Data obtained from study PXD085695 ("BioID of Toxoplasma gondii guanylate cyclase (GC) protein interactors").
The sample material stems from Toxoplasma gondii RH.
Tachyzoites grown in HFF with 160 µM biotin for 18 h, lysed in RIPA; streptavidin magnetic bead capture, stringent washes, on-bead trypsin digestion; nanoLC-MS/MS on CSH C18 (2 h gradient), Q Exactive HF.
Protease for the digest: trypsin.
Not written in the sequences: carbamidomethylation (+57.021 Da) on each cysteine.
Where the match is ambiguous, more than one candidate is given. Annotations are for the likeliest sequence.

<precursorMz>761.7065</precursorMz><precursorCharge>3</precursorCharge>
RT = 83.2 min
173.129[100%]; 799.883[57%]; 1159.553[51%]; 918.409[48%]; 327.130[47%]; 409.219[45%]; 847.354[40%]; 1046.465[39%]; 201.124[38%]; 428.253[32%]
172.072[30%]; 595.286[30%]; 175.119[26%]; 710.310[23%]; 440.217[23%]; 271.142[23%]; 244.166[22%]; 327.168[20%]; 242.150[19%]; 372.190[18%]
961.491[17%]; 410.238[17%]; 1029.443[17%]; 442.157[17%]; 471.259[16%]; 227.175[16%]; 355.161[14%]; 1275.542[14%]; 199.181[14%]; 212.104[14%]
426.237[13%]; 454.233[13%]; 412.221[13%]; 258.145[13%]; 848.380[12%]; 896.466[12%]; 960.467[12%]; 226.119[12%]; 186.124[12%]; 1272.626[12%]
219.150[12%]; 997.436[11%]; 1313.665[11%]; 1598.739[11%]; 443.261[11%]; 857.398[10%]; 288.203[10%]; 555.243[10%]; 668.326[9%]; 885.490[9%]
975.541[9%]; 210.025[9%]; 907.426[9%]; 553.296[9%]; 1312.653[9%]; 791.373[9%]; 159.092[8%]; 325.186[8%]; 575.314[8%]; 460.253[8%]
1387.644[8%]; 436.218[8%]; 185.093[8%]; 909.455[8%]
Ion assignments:
m/z 175.12: y1 +R
m/z 409.22: y3 +SF
m/z 595.29: y5 +AD
m/z 710.31: y6 +D
m/z 918.41: y8 +AH
m/z 1046.47: y9 +Q
m/z 1159.55: y10 +L
m/z 1272.63: y11 +I
m/z 1387.64: y12 +D
m/z 1598.74: y14 +PN
m/z 799.88: y14^2+
m/z 857.40: y15^2+ +D
m/z 201.12: b2 +SL
m/z 258.15: b3 +G
m/z 372.19: b4 +N
m/z 471.26: b5 +V
m/z 1029.44: y9-NH3
m/z 791.37: y14-NH3^2+
m/z 848.38: y15-H2O^2+
m/z 355.16: b4-NH3
m/z 454.23: b5-NH3
m/z 553.30: b6-NH3
m/z 668.33: b7-NH3
m/z 173.13: a2
m/z 443.26: a5
m/z 172.07: internal-GN
m/z 199.18: internal-IL-CO
m/z 212.10: internal-PN
m/z 227.18: internal-IL
m/z 242.15: internal-LQ
m/z 271.14: internal-GNV
m/z 327.13: internal-DPN
m/z 440.22: internal-PNDI
m/z 442.16: internal-DPND
Peptide: SLGNVVDPNDILQAHDADSFR, probability 0.99
Mods: none; Elemental formula: C97H151N29O35; Calculated monoisotopic mass: 2282.0927 Da; Intensity explained: 68%; Backbone bonds with an ion: 15 of 20; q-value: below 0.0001; Species: Toxoplasma gondii; Precursor neutral mass: 2282.098 Da; Order taken from the database: S1-L2, P8-N9, A14-H15, A17-D18, S19-F20